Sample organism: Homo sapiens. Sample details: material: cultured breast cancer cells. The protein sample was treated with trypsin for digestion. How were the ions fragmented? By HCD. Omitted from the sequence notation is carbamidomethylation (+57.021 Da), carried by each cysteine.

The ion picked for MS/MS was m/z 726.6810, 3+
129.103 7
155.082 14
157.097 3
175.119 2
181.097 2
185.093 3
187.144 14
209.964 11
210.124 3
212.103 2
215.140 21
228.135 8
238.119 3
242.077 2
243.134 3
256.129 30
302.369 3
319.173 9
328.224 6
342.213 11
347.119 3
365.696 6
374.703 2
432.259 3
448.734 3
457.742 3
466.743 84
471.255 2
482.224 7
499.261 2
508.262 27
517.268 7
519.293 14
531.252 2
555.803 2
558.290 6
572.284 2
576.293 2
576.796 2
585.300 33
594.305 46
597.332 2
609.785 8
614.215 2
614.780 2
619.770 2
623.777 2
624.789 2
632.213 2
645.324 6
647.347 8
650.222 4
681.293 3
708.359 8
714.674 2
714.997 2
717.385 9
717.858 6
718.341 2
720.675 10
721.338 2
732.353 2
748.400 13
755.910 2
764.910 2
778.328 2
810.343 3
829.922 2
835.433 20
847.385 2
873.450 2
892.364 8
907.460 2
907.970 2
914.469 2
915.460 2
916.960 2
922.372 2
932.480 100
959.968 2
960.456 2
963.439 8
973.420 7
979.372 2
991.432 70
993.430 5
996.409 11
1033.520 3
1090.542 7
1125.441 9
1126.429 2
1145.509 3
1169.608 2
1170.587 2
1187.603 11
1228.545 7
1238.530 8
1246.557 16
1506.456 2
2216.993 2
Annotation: 175.119 (y1); 319.173 (y3); 432.259 (y4); 519.293 (y5); 647.347 (y6); 748.400 (y7); 374.703 (y7^2); 835.433 (y8); 932.480 (y9); 466.743 (y9^2); 1033.520 (y10); 517.268 (y10^2); 1090.542 (y11); 1187.603 (y12); 594.305 (y12^2); 764.910 (y16^2); 959.968 (y20^2); 347.119 (b4); 650.222 (b7); 778.328 (b8); 892.364 (b10); 991.432 (b11); 1145.509 (b13); 1246.557 (b14); 623.777 (b14^2); 365.696 (y7-H2O^2); 914.469 (y9-H2O); 915.460 (y9-NH3); 457.742 (y9-H2O^2); 508.262 (y10-H2O^2); 1169.608 (y12-H2O); 1170.587 (y12-NH3); 585.300 (y12-H2O^2); 755.910 (y16-H2O^2); 907.460 (y19-H2O^2); 242.077 (b3-H2O); 632.213 (b7-H2O); 973.420 (b11-H2O); 1228.545 (b14-H2O); 614.780 (b14-H2O^2); 963.439 (a11); 720.675 (prec-H2O^3); 129.103 (GV-CO internal); 155.082 (PG internal); 157.097 (GV internal); 185.093 (PS internal); 238.119 (PGT-H2O internal); 256.129 (PGT internal); 342.213 (KGGV internal)
Suggested sequence: GSDSSSEKGGVPGTPSTQSLGSR [confident, 99%]
Chemical formula: C86H144N28O38 | Theoretical neutral mass: 2177.0196 Da | Precursor error: +0.7 ppm | Explained intensity: 75% | Backbone bonds with an ion: 16 of 22 | From protein: Protein Aster-A (GRAMD1A, Q96CP6) | Protein positions: 44-66